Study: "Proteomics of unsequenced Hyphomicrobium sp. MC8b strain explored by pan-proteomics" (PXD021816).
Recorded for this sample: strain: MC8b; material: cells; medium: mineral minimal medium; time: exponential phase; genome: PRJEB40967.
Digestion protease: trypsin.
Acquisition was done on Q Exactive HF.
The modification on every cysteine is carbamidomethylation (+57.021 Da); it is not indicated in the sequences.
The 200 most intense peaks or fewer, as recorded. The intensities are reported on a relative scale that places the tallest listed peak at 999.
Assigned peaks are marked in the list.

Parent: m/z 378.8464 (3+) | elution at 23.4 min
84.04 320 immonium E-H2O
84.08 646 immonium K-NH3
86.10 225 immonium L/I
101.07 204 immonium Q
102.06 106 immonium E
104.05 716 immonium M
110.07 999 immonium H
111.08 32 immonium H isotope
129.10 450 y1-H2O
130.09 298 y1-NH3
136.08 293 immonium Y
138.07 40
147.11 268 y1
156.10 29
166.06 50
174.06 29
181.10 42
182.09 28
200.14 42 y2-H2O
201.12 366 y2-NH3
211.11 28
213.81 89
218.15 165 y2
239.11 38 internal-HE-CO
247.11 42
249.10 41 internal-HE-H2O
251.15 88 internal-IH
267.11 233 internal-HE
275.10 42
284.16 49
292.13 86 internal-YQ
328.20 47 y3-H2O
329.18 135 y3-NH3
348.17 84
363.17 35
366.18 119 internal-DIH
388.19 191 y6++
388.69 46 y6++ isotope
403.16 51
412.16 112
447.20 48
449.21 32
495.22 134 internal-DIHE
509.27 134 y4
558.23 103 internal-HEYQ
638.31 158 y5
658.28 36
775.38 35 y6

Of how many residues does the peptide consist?
It has 9 residues.

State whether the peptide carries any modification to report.
No, none.

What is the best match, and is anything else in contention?
MDIHEYQAK
Confidence: 99%
Lower-ranked matches: none in contention

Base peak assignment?
The peak at m/z 110.07 belongs to immonium H, i.e. the immonium ion of histidine.

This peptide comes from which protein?
Succinate--CoA ligase [ADP-forming] subunit beta (sucC, A0A1I7NRW1, Hyphomicrobium facile), residues 1 to 9 (shared; other genes: 1).

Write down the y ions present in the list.
y1, y2, y4, y5 and y6.